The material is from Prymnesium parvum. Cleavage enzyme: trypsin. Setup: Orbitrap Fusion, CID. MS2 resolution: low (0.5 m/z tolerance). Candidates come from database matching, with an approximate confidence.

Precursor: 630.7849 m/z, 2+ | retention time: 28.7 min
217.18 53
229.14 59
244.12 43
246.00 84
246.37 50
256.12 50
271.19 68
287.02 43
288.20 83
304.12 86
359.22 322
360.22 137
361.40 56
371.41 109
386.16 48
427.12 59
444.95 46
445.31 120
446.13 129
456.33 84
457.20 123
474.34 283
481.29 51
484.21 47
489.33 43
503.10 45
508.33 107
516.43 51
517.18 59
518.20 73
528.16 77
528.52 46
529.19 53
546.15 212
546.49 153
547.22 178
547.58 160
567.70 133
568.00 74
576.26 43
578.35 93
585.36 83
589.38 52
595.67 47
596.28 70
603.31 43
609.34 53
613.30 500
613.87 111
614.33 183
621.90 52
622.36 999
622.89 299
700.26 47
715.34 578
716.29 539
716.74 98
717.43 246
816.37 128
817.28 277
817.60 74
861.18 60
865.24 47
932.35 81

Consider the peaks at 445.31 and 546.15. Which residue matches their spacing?
For a gap of 100.84, the match is threonine (T), with residue mass 101.05.

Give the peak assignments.
489.33 -> y4; 715.34 -> y6 +PE; 816.37 -> y7 +T; 229.14 -> b2 +LD; 445.31 -> b4 +TD; 546.15 -> b5 +T; 427.12 -> b4-H2O; 528.16 -> b5-H2O; 621.90 -> precursor-H2O++

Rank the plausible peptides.
LDTDTPEEQGR (prob. 99%)